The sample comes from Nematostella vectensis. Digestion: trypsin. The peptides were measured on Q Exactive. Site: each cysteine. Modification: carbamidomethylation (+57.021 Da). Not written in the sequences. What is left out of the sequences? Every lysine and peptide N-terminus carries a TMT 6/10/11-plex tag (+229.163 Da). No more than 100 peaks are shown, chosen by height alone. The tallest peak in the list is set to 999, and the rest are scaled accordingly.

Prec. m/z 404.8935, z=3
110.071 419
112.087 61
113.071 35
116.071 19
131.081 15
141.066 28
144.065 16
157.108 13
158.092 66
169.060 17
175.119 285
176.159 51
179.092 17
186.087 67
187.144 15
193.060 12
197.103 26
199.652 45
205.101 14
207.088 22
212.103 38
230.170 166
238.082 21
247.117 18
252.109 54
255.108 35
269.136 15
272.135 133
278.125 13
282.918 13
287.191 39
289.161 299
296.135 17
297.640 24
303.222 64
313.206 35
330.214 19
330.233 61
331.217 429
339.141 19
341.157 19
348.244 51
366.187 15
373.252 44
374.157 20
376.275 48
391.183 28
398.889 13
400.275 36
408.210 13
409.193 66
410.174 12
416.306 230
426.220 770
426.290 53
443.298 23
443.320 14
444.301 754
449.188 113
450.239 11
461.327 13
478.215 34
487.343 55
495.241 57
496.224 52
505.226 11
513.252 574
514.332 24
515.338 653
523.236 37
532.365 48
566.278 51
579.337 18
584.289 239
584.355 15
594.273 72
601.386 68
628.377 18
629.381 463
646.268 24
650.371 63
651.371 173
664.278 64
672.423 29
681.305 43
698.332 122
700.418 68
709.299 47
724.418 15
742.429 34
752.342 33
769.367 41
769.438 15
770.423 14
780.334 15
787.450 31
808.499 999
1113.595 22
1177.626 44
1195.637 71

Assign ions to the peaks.
175.119 y1+ +R, 289.161 y2+ +N, 426.220 y3+ +H, 513.252 y4+ +S, 584.289 y5+ +A, 698.332 y6+ +N, 769.367 y7+ +A, 331.217 b1+ +T, 444.301 b2+ +I, 515.338 b3+ +A, 629.381 b4+ +N, 700.418 b5+ +A, 787.450 b6+ +S, 157.108 y1-H2O+, 158.092 y1-NH3+, 272.135 y2-NH3+, 408.210 y3-H2O+, 409.193 y3-NH3+, 205.101 y3-NH3++, 495.241 y4-H2O+, 496.224 y4-NH3+, 566.278 y5-H2O+, 681.305 y6-NH3+, 341.157 y6-NH3++, 752.342 y7-NH3+, 426.290 b2-H2O+, 769.438 b6-H2O+, 770.423 b6-NH3+, 303.222 a1+, 416.306 a2+, 487.343 a3+, 601.386 a4+, 672.423 a5+, 398.889 precursor-H2O+++, 186.087 AN internal, 252.109 HN internal, 278.125 ASH-H2O internal, 296.135 ASH internal, 339.141 SHN internal, 410.174 NASH internal, 110.071 Imm-H, 112.087 Imm-R-NH3, 230.170 tag ion

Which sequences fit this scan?
TIANASHNR
Confidence: 0.99
Alternative assignments: -

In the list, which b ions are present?
b1, b2, b3, b4, b5 and b6.